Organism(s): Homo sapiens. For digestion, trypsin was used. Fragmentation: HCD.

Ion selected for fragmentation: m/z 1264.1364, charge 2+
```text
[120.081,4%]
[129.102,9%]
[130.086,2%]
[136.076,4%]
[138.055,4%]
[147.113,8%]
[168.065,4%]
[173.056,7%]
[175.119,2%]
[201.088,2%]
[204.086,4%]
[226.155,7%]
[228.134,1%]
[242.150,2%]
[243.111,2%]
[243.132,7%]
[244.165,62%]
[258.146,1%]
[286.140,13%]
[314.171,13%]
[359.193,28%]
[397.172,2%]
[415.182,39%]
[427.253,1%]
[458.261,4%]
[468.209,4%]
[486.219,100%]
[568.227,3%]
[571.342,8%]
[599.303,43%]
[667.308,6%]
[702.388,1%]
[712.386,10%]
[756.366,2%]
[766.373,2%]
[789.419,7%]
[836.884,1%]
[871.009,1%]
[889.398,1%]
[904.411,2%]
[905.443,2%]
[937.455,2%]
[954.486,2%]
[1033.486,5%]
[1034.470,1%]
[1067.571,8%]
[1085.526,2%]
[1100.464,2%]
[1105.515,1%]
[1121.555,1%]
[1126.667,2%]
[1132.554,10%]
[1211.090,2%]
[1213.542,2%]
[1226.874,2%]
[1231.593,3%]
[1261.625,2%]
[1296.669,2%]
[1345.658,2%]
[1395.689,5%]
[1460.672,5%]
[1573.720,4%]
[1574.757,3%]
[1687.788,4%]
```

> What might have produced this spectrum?
(+43.01)-ELEALIQNLDNVVEDSMLVDPK
Assignment confidence: very strong
Also possible: none

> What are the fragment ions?
mz,ion
147.113,y1
244.165,y2
359.193,y3
458.261,y4
571.342,y5
702.388,y6
789.419,y7
1033.486,y9
1132.554,y10
1345.658,y12
1121.555,y20²⁺
173.056,b1
286.140,b2
415.182,b3
486.219,b4
599.303,b5
712.386,b6
954.486,b8
1067.571,b9
129.102,y1-H2O
130.086,y1-NH3
226.155,y2-H2O
397.172,b3-H2O
468.209,b4-H2O
937.455,b8-NH3
258.146,a2
201.088,int EA
228.134,int NL
242.150,int IQ
243.132,int LE
314.171,int LEA
427.253,int LEAL

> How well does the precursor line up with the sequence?
Theoretical m/z 1264.1334; mass error +2.3 ppm.

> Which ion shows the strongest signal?
m/z 486.219 is due to b4, that is, the first 4 residues (ELEA), charge 1+.